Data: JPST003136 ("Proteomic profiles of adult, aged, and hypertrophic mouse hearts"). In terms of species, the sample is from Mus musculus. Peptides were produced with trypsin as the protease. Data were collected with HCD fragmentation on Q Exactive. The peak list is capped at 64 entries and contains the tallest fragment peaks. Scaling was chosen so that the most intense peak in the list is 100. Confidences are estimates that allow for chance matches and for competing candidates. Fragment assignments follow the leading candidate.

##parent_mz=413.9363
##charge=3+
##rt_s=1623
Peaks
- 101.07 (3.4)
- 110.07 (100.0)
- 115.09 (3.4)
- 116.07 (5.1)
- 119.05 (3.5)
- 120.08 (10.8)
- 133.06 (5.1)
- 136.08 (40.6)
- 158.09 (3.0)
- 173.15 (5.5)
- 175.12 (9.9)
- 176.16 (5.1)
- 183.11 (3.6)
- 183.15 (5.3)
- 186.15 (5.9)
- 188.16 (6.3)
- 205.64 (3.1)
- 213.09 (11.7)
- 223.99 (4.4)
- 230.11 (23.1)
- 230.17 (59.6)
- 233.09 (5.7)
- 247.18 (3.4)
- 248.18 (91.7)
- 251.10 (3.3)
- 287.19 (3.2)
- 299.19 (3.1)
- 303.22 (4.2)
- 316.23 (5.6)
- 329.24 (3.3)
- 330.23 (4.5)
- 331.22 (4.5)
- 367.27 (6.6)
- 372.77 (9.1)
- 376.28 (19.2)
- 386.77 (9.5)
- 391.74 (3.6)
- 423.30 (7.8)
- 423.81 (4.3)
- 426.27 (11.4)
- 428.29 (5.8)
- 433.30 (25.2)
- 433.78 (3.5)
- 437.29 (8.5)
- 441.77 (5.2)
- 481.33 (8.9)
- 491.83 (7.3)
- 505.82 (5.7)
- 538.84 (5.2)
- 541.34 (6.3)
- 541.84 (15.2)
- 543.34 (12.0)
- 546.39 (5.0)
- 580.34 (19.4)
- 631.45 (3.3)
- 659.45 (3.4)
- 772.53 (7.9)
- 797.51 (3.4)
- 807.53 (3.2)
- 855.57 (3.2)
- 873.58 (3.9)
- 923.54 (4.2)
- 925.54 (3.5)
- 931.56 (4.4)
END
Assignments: 376.28 -> y1, 433.30 -> y2, 546.39 -> y3, 797.51 -> y6, 287.19 -> b1, 426.27 -> b2-NH3, 580.34 -> b4-NH3, 230.17 -> intact tag
Candidate: [TMT6plex]-GRPGPLGK[TMT6plex] - fairly confident
Modified residues: a TMT 6/10/11-plex tag on the N-terminus and a TMT 6/10/11-plex tag on K8
Elemental formula: C50[13C]8H100N14[15N]2O13
Calculated mass: 1238.7865 Da
Precursor mass error: +0.5 ppm
Share of listed intensity explained: 21%
Backbone bonds with an ion: 5 of 7
Protein's organism: Mus musculus
Neutral mass: 1238.787 Da